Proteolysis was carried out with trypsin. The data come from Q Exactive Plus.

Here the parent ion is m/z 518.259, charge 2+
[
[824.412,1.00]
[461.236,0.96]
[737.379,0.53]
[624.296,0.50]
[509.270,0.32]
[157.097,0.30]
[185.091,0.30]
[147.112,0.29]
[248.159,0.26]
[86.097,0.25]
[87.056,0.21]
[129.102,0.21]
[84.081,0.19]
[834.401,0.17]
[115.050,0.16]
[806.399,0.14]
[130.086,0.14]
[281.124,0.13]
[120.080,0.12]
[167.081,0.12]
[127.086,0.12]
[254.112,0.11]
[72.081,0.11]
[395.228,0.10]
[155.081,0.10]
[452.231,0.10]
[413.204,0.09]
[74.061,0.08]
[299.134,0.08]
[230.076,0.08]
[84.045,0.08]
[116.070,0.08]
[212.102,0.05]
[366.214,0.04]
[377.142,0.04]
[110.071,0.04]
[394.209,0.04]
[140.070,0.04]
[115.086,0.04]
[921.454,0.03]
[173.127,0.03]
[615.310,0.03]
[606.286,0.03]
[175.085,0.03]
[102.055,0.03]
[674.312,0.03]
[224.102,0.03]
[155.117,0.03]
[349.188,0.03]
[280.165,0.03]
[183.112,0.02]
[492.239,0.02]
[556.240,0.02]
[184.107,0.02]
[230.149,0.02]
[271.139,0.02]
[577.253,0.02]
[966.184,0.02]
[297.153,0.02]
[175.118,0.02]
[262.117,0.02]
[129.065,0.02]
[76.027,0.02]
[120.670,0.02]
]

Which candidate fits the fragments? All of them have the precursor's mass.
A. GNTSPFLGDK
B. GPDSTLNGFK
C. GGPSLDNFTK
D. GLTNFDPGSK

C fits best. How many b and y ions does each candidate match? 1 for A, 2 for B, 11 for C and 1 for D.

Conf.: very strong, 99%
Identified fragments: y7+ at 824.412, y8++ at 461.236, y6+ at 737.379, y5+ at 624.296, y4+ at 509.270, PS-CO internal at 157.097, PS internal at 185.091, y1+ at 147.112, y2+ at 248.159, immonium L/I at 86.097, a2+ at 87.056, y1-H2O+ at 129.102, immonium K-NH3 at 84.081, b2+ at 115.050, y7-H2O+ at 806.399, y1-NH3+ at 130.086, b4-H2O+ at 281.124, immonium F at 120.080, PS-H2O internal at 167.081, GP-CO internal at 127.086, y3+ at 395.228, GP internal at 155.081, y8-H2O++ at 452.231, PSLD internal at 413.204, immonium T at 74.061, b4+ at 299.134, DN internal at 230.076, b3+ at 212.102, DNF internal at 377.142, b5-H2O+ at 394.209, y5-H2O+ at 606.286, PSLDNF internal at 674.312, y4-NH3+ at 492.239, a3+ at 184.107, y2-H2O+ at 230.149, a4+ at 271.139, NF internal at 262.117